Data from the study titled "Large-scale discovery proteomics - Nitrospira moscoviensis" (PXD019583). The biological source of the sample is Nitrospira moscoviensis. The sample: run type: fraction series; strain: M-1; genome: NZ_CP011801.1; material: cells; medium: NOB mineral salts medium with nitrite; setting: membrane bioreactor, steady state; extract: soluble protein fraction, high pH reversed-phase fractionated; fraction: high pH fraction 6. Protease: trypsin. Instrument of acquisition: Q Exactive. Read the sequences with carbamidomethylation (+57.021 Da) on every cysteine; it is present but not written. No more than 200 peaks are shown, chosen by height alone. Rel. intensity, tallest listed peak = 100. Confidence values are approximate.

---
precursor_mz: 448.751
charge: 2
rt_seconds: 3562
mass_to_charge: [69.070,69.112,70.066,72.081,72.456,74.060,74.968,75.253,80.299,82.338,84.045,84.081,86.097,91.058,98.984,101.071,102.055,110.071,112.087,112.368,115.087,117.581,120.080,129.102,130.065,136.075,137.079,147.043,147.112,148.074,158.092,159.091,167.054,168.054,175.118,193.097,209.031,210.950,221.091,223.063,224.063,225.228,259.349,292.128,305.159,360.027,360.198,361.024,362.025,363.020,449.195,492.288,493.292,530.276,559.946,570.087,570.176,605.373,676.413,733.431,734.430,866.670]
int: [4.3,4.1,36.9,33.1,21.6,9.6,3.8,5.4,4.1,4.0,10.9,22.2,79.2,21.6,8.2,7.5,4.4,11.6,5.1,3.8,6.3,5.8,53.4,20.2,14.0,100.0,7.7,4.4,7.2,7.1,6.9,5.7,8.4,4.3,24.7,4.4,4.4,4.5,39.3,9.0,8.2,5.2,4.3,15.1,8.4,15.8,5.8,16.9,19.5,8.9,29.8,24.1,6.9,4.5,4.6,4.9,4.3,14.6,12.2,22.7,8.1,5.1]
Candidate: YGALGLFR
Confidence: 0.99
Could also be: none
Chemical formula: C43H65N11O10
Explained intensity: 49%
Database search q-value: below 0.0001
From protein: Manganese transport system, ATPase component (mntB, A0A0K2G809)
Observed mass: 895.487 Da
Peak identities:
- y1, 175.118
- y4, 492.288
- y5, 605.373
- y6, 676.413
- y7, 733.431
- b2, 221.091
- b3, 292.128
- y1-NH3, 158.092
- y2-NH3, 305.159
- a2, 193.097
- immonium L/I, 86.097
- immonium R-NH3, 112.087
- immonium F, 120.080
- immonium Y, 136.075
- immonium Y+i, 137.079
- y4+i, 493.292
- y7+i, 734.430